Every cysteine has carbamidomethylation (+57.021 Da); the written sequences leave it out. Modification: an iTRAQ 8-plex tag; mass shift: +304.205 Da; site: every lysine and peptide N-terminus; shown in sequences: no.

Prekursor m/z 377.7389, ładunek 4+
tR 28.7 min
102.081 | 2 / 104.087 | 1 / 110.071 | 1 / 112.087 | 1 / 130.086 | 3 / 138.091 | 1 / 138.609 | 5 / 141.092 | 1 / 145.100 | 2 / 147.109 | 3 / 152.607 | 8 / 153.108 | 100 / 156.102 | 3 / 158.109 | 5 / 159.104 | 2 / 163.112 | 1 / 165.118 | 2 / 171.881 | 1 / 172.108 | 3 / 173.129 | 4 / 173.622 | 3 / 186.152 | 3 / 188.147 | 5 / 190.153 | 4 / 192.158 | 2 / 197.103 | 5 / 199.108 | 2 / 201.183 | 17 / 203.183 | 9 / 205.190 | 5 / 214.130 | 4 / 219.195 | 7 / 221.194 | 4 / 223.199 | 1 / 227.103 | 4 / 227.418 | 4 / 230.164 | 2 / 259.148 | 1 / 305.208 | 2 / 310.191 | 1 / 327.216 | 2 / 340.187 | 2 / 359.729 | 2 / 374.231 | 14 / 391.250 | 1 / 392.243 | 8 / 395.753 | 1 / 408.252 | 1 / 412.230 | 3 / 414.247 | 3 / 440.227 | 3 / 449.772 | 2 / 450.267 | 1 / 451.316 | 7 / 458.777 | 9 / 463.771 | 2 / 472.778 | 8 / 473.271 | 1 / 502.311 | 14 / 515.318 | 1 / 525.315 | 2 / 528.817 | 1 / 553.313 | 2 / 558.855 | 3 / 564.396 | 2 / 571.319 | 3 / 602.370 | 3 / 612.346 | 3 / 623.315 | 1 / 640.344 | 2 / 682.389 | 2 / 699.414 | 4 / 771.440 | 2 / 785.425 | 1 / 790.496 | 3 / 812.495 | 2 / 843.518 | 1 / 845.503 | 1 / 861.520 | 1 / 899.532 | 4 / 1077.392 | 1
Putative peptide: SIGRPELK
Posterior probability: 0.90
Modified residues: only the fixed ones | Calculated mass: 1506.9343 Da | Precursor error: -5.2 ppm | Matched intensity: 14% | Bond coverage: 6 of 7 | Observed mass: 1506.926 Da
Matched peaks: y1 (451.316), y2 (564.396), y4 (790.496), y4²⁺ (395.753), y6²⁺ (502.311), y7²⁺ (558.855), b1 (392.243), b4²⁺ (359.729), b5²⁺ (408.252), b6²⁺ (472.778), b6-H2O²⁺ (463.771), immonium R-NH3 (112.087)

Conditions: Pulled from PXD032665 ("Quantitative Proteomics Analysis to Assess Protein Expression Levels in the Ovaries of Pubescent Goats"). Sample species: Capra hircus. The protease here was trypsin. The spectra were recorded on Q Exactive HF.